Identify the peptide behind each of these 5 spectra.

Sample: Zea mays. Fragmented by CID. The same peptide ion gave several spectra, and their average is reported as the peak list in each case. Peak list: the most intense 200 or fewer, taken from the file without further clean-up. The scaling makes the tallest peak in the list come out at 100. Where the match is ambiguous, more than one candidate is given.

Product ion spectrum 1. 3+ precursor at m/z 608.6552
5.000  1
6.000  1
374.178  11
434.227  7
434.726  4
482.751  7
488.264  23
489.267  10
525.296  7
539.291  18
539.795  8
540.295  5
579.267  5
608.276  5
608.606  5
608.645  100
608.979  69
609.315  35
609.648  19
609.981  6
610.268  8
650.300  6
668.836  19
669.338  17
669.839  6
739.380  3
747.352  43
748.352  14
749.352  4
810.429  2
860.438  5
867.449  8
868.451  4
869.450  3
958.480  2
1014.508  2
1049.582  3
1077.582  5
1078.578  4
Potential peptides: {"RPPHPPGAGPLPATESSR": "high, 90%"}
Modifications: none
Chemical formula: C79H126N26O24
Monoisotopic mass: 1822.9438 Da
Cleavages seen: 8 of 17
Order taken from the database: R1-H4, P5-G7, T14-R18
Annotated peaks:
mz,ion
608.645,p^3+
608.979,p^3+ 13C
747.352,y7
609.315,PLPATE internal
488.264,b4
668.836,y14^2+
539.291,b11^2+
669.338,y14^2+ 13C
748.352,y7 13C
374.178,y7^2+
489.267,b4 13C
867.449,b9
539.795,b11^2+ 13C
434.227,b9^2+
482.751,b10^2+
650.300,y6
669.839,y14^2+ 13C2
860.438,y8
579.267,y5
1077.582,b11
540.295,b11^2+ 13C2
749.352,y7 13C2
1078.578,b11 13C
868.451,b9 13C
434.726,b9^2+ 13C
1049.582,a11
739.380,b7
869.450,b9 13C2
1014.508,y10
810.429,b8

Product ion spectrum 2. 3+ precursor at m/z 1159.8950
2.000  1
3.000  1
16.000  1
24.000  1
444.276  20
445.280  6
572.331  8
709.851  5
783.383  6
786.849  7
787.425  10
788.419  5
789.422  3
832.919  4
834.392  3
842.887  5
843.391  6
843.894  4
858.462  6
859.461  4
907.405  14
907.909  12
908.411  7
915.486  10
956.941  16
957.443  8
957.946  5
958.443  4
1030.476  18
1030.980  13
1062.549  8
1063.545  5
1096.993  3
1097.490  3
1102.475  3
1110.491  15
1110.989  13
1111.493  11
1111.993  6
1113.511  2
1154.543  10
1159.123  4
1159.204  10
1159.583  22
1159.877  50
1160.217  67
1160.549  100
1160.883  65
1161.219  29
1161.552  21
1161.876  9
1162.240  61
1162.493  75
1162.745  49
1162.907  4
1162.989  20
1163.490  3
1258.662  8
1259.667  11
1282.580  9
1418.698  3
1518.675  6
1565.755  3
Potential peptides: {"RNLAGGSNDGNSDELALEVFC[+57.0215]PVFGASQQPISK": "high, 90%"}
Modifications: carbamidomethylation on C21
Chemical formula: C148H233N43O52S
Monoisotopic mass: 3476.6630 Da
Cleavages seen: 11 of 32
Order taken from the database: R1-L17, P22-V23, S27-Q28, P30-K33
Annotated peaks:
mz,ion
1160.549,p^3+ 13C2
1160.217,p^3+ 13C
1160.883,p^3+ 13C3
1159.877,p^3+
444.276,y4
1030.476,b20^2+
956.941,b19^2+
1110.491,b21^2+
907.405,b18^2+
1030.980,b20^2+ 13C
1110.989,b21^2+ 13C
907.909,b18^2+ 13C
1111.493,b21^2+ 13C2
1259.667,y12 13C
915.486,y9
787.425,y7
957.443,b19^2+ 13C
1062.549,y10
572.331,y5
1258.662,y12
908.411,b18^2+ 13C2
843.391,b17^2+ 13C
445.280,y4 13C
783.383,y14^2+
1111.993,b21^2+ 13C3
858.462,y8
709.851,y13^2+
842.887,b17^2+
788.419,y7 13C
1063.545,y10 13C
957.946,b19^2+ 13C2
843.894,b17^2+ 13C2
832.919,y15^2+
958.443,b19^2+ 13C3
859.461,y8 13C
1418.698,y13
1565.755,y14
789.422,y7 13C2

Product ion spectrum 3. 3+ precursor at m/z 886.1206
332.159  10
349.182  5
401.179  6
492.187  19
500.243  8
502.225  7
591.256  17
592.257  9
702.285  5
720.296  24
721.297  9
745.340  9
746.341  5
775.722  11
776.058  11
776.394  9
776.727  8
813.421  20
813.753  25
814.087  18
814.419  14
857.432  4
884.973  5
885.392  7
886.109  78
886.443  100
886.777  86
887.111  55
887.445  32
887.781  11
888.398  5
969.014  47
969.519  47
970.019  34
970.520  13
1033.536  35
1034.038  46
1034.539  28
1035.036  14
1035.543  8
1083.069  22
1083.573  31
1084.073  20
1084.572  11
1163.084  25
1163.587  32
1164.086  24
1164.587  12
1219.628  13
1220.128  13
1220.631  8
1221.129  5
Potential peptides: {"SMLC[+57.0215]VEPASVERPITLKPGEEWK": "high, 90%"}
Modifications: carbamidomethylation on C4
Chemical formula: C117H190N30O36S2
Monoisotopic mass: 2655.3400 Da
Cleavages seen: 7 of 22
Order taken from the database: S1-M2, P7-K17, P18-G19, E20-K23
Annotated peaks:
mz,ion
886.443,p^3+ 13C
886.777,p^3+ 13C2
886.109,p^3+
887.111,p^3+ 13C3
969.014,y17^2+
969.519,y17^2+ 13C
1034.038,b19^2+ 13C
1033.536,b19^2+
970.019,y17^2+ 13C2
1163.587,y20^2+ 13C
1083.573,y19^2+ 13C
1034.539,b19^2+ 13C2
1163.084,y20^2+
813.753,y21^3+ 13C
1164.086,y20^2+ 13C2
720.296,b6
1083.069,y19^2+
813.421,y21^3+
1084.073,y19^2+ 13C2
492.187,b4
814.087,y21^3+ 13C2
591.256,b5
1035.036,b19^2+ 13C3
814.419,y21^3+ 13C3
970.520,y17^2+ 13C3
1220.128,y21^2+ 13C
1219.628,y21^2+
1164.587,y20^2+ 13C3
1084.572,y19^2+ 13C3
776.058,y20^3+ 13C
775.722,y20^3+
332.159,b3
745.340,y6
721.297,b6 13C
592.257,b5 13C
776.394,y20^3+ 13C2
776.727,y20^3+ 13C3
1220.631,y21^2+ 13C2
502.225,LC[+57.0215]VE internal
1221.129,y21^2+ 13C3
702.285,b6-18
746.341,y6 13C

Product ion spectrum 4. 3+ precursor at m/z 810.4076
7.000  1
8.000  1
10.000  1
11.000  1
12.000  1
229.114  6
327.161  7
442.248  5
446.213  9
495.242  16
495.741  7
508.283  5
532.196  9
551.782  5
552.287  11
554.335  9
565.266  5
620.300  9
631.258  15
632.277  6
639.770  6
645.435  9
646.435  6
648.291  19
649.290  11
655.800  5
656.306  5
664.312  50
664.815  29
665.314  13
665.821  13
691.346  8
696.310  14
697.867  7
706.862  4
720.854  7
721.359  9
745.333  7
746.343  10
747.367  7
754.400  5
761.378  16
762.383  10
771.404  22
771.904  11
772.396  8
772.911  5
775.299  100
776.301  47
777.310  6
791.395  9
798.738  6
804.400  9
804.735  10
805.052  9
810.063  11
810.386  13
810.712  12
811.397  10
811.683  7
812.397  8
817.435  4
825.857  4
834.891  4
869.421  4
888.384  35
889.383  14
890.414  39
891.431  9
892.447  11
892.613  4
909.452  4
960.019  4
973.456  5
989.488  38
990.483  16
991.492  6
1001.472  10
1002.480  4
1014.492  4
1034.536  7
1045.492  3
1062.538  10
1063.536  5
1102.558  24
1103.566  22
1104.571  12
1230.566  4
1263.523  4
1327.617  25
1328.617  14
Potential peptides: {"QYADAVIEVLPTQLIPDDDEGK": "high, 90%"}
Modifications: none
Chemical formula: C107H169N25O39
Monoisotopic mass: 2428.2010 Da
Cleavages seen: 10 of 21
Order taken from the database: Q1-V6, P16-K22
Annotated peaks:
mz,ion
775.299,y7
664.312,y12^2+
776.301,y7 13C
890.414,b8
989.488,b9
888.384,y8
664.815,y12^2+ 13C
1327.617,y12
1102.558,b10
1103.566,b10 13C
648.291,b6
761.378,b7
990.483,b9 13C
631.258,b6-17
889.383,y8 13C
1328.617,y12 13C
665.821,y12^2+ 13C3
665.314,y12^2+ 13C2
810.386,p^3+
1104.571,b10 13C2
810.712,p^3+ 13C
649.290,b6 13C
804.735,p-18^3+ 13C
1001.472,y9
762.383,b7 13C
532.196,b5-17
804.400,p-18^3+
620.300,a6
891.431,b8 13C
721.359,y13^2+ 13C
720.854,y13^2+
327.161,PTQ internal
991.492,b9 13C2
229.114,EV internal
777.310,y7 13C2
565.266,y10^2+
655.800,y12-17^2+
656.306,y12-17^2+ 13C
1230.566,y11
1002.480,y9 13C

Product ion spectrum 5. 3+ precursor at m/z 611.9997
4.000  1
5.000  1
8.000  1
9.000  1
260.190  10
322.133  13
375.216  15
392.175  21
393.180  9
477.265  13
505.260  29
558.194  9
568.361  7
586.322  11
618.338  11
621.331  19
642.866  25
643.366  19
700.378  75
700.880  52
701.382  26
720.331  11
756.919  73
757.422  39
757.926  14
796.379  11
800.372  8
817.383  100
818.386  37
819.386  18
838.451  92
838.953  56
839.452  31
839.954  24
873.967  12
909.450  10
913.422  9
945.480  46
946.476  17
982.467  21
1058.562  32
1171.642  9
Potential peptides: {"SAYIDLILKPTEDDLK": "very high, 99%"}
Modifications: none
Chemical formula: C83H136N18O28
Monoisotopic mass: 1832.9771 Da
Cleavages seen: 12 of 15
Order taken from the database: T11-D13, L15-K16
Annotated peaks:
mz,ion
817.383,y7
838.451,y14^2+
700.378,y12^2+
756.919,y13^2+
838.953,y14^2+ 13C
700.880,y12^2+ 13C
945.480,y8
757.422,y13^2+ 13C
818.386,y7 13C
1058.562,y9
839.452,y14^2+ 13C2
505.260,YIDL internal
701.382,y12^2+ 13C2
642.866,y11^2+
839.954,y14^2+ 13C3
392.175,YID internal
643.366,y11^2+ 13C
819.386,y7 13C2
946.476,y8 13C
375.216,y3
757.926,y13^2+ 13C2
322.133,b3
873.967,y15^2+
720.331,y6
586.322,y10^2+
260.190,y2
558.194,PTEDD internal
393.180,YID internal 13C
1171.642,y10